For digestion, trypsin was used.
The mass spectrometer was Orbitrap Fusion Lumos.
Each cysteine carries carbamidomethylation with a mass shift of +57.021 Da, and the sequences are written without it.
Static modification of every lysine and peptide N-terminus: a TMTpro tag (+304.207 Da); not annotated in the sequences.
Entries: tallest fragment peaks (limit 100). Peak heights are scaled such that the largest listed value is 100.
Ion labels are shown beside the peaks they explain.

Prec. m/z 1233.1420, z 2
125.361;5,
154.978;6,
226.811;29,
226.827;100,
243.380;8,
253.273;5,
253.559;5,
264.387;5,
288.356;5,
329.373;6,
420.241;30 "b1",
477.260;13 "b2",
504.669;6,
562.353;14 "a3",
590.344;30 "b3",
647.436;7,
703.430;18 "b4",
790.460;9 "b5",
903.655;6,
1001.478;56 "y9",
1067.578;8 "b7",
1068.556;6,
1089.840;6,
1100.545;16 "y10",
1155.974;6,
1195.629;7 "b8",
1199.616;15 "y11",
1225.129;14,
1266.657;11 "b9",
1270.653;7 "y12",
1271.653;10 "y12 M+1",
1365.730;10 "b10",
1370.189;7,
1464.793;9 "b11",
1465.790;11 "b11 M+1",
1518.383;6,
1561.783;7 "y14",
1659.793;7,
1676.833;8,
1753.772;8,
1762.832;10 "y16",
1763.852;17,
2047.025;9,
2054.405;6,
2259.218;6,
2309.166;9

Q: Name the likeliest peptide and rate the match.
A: {"DGIISNYQAVVPSTWNSGPR": "99%"}

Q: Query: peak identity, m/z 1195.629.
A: Assignment for m/z 1195.629: b8, i.e. the first 8 residues (DGIISNYQ), charge 1+.

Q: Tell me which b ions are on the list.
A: b1, b2, b3, b4, b5, b7, b8, b9, b10 and b11.

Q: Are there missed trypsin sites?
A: None present.

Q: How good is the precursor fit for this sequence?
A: The expected m/z is 1233.1408, making the error +0.9 ppm.